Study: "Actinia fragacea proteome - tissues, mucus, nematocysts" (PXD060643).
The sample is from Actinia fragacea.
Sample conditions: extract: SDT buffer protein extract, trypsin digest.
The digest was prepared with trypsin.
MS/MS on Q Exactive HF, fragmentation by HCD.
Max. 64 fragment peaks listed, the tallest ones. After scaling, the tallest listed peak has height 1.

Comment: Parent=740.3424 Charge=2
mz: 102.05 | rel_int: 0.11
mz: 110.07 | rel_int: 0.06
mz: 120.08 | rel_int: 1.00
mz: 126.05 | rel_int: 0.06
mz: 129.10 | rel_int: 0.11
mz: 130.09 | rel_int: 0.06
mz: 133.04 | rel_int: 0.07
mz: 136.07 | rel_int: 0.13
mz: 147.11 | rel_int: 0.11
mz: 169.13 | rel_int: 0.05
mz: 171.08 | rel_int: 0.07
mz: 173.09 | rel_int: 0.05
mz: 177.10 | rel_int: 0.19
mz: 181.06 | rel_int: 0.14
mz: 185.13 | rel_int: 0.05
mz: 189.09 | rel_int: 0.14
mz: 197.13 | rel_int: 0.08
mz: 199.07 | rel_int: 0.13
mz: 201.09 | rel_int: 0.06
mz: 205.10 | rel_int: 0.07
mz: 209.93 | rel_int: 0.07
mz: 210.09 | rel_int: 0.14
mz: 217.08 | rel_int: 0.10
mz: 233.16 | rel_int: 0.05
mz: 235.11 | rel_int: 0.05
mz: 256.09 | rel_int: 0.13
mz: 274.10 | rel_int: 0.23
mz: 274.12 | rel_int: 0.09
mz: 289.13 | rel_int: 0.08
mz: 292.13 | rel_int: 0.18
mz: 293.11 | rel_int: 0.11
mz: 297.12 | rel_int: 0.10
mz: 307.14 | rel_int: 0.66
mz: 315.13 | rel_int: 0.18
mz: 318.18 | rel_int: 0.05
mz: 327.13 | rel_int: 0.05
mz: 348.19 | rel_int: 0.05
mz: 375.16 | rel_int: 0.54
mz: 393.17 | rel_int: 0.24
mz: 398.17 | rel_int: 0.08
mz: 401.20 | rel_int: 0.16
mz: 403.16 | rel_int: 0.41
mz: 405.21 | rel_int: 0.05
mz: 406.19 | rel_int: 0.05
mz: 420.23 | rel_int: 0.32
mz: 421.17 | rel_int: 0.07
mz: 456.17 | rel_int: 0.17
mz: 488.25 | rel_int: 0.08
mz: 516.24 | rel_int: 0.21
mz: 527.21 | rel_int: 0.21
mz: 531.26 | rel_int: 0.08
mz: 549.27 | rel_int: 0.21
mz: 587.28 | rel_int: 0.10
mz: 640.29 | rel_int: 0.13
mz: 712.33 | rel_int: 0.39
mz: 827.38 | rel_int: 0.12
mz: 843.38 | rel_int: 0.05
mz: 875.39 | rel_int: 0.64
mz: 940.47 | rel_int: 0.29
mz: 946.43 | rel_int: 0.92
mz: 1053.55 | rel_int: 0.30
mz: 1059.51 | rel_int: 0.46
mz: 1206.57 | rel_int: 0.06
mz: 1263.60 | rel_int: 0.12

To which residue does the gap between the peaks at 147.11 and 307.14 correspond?
Here the gap is 160.03, a match for cysteine (C) with carbamidomethylation with its residue mass of 160.03.

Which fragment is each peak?
147.11 (y1+ +K); 307.14 (y2+ +C(cam)); 420.23 (y3+ +I); 549.27 (y4+ +E); 712.33 (y5+ +Y); 875.39 (y6+ +Y); 946.43 (y7+ +A); 1059.51 (y8+ +L); 1206.57 (y9+ +F); 1263.60 (y10+ +G); 217.08 (b2+ +ES); 274.10 (b3+ +G); 421.17 (b4+ +F); 129.10 (y1-H2O+); 130.09 (y1-NH3+); 289.13 (y2-H2O+); 531.26 (y4-H2O+); 199.07 (b2-H2O+); 256.09 (b3-H2O+); 403.16 (b4-H2O+); 516.24 (b5-H2O+); 587.28 (b6-H2O+); 102.05 (a1+); 189.09 (a2+); 393.17 (a4+); 177.10 (int GF-CO); 185.13 (int LA); 205.10 (int GF); 235.11 (int AY); 274.12 (int IC(cam)); 292.13 (int SGF); 293.11 (int YE); 318.18 (int GFL); 327.13 (int YY); 348.19 (int LAY); 398.17 (int AYY); 405.21 (int SGFL); 406.19 (int YEI); 456.17 (int YYE); 527.21 (int AYYE); 120.08 (imm(F)); 133.04 (imm(C(cam))); 136.07 (imm(Y))

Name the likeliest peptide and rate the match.
- ESGFLAYYEIC(cam)K [very high, 99%]

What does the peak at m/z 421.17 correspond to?
At m/z 421.17: b4+, corresponding to the first 4 residues (ESGF), charge 1+.

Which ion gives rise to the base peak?
m/z 120.08 represents imm(F), namely the immonium ion of phenylalanine.